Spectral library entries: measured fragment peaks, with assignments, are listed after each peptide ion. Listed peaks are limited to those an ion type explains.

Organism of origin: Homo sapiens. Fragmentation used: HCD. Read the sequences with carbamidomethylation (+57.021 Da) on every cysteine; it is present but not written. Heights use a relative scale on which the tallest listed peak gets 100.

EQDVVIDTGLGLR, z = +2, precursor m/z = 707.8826
844.493 / 100 y8
943.562 / 99 y9
355.127 / 70 b3-H2O
731.409 / 54 y7
616.381 / 47 y6
454.196 / 36 b4-H2O
240.099 / 35 b2-H2O
1157.661 / 35 y11
373.137 / 15 b3
187.109 / 15 int(DV-CO)
258.110 / 12 b2
472.207 / 11 b4
175.120 / 11 y1
515.332 / 10 y5
553.266 / 10 b5-H2O
345.227 / 6 y3
314.173 / 5 int(DVV)
571.276 / 5 b5
444.213 / 5 a4
241.081 / 4 b2-NH3
215.105 / 4 int(DV)
229.119 / 3 int(ID)
343.164 / 3 int(QDV)
244.094 / 3 int(QD)
826.482 / 2 y8-H2O
543.280 / 2 a5
827.475 / 2 y8-NH3
458.310 / 2 y4
925.556 / 2 y9-H2O
598.369 / 2 y6-H2O
288.203 / 2 y2
P(correct): 0.99

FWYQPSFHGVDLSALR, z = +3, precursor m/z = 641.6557
649.847 / 100 y12^2
334.155 / 44 b2
306.160 / 43 a2
120.081 / 41 imm. F
830.474 / 35 y8
705.367 / 34 y13-NH3^2
136.076 / 28 imm. Y
1298.691 / 27 y12
795.409 / 21 y14^2
967.537 / 18 y9
559.356 / 13 y5
704.871 / 12 y13-H2O^2
484.270 / 12 y9^2
292.129 / 11 int(YQ)
159.092 / 10 imm. W
674.384 / 8 y6
175.119 / 8 y1
601.323 / 7 y11^2
1201.631 / 7 y11
557.806 / 6 y10^2
469.219 / 6 a3
1114.603 / 6 y10
110.071 / 5 imm. H
888.448 / 5 y15^2
441.225 / 3 int(FHGV)
773.446 / 2 y7
P(correct): 0.99

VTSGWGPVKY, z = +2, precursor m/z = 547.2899
893.459 / 100 y8
173.130 / 51 a2
994.507 / 42 y9
201.125 / 38 b2
310.179 / 33 y2
563.325 / 32 y5
806.426 / 21 y7
183.114 / 14 b2-H2O
506.303 / 14 y4
749.406 / 13 y6
136.077 / 11 imm. Y
159.093 / 10 imm. W
382.248 / 10 int(GPVK)
325.226 / 10 int(PVK)
254.152 / 9 int(GPV)
270.148 / 7 b3-H2O
182.083 / 7 y1
169.135 / 6 int(PV-CO)
895.479 / 6 b9-NH3
438.228 / 5 y8-H2O^2
440.232 / 4 int(WGPV)
155.083 / 4 int(GP)
197.130 / 4 int(PV)
784.406 / 4 b8
766.397 / 4 b8-H2O
538.284 / 4 precursor-H2O^2
P(correct): 0.99

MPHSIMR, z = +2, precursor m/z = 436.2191
322.172 / 100 y5^2
506.278 / 82 y4
643.338 / 43 y5
313.167 / 42 y5-H2O^2
110.072 / 41 imm. H
370.699 / 37 y6^2
740.390 / 25 y6
175.120 / 21 y1
235.120 / 21 int(PH)
419.246 / 14 y3
361.693 / 13 y6-H2O^2
225.099 / 9 int(HS)
289.134 / 8 y2-NH3
427.213 / 7 precursor-H2O^2
348.150 / 7 b3-H2O
201.107 / 6 a2
158.093 / 5 y1-NH3
488.269 / 5 y4-H2O
366.161 / 4 b3
207.126 / 4 int(PH-CO)
626.314 / 4 y5-NH3
306.161 / 4 y2
625.326 / 3 y5-H2O
229.101 / 3 b2
338.183 / 3 int(HSI)
201.125 / 3 int(SI)
489.256 / 2 y4-NH3
723.370 / 2 y6-NH3
173.130 / 2 int(SI-CO)
469.228 / 2 int(HSIM)
566.276 / 2 b5
197.105 / 2 int(HS-CO)
P(correct): 0.99

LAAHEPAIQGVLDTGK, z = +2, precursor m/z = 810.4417
1098.614 / 100 y11
522.267 / 85 b5
110.072 / 31 imm. H
305.182 / 30 y3
393.224 / 29 b4
147.113 / 28 y1
129.102 / 27 y1-H2O
267.109 / 23 int(HE)
494.274 / 22 a5
365.230 / 19 a4
204.135 / 17 y2
1228.657 / 17 y12 13C
689.387 / 17 y7
683.367 / 16 y13^2 13C
1227.659 / 14 y12
130.087 / 14 y1-NH3
338.145 / 14 int(AHE)
420.210 / 14 y4
533.292 / 13 y5
209.104 / 13 int(AH)
682.863 / 13 y13^2
185.130 / 11 b2
801.431 / 11 precursor-H2O^2
718.388 / 10 y14^2
1087.595 / 10 b11
931.508 / 9 b9
1316.712 / 9 b13 13C
803.450 / 8 b8
988.525 / 8 b10
1315.711 / 7 b13
181.110 / 7 int(AH-CO)
566.331 / 7 int(PAIQGV)
1001.574 / 7 y10
930.536 / 6 y9
800.424 / 4 y8-NH3
1209.652 / 4 y12-H2O
409.185 / 3 int(AAHE)
817.442 / 3 y8
504.261 / 3 b5-H2O
157.135 / 3 a2
101.072 / 3 imm. Q
256.168 / 3 b3
249.100 / 3 int(HE-H2O)
P(correct): 0.99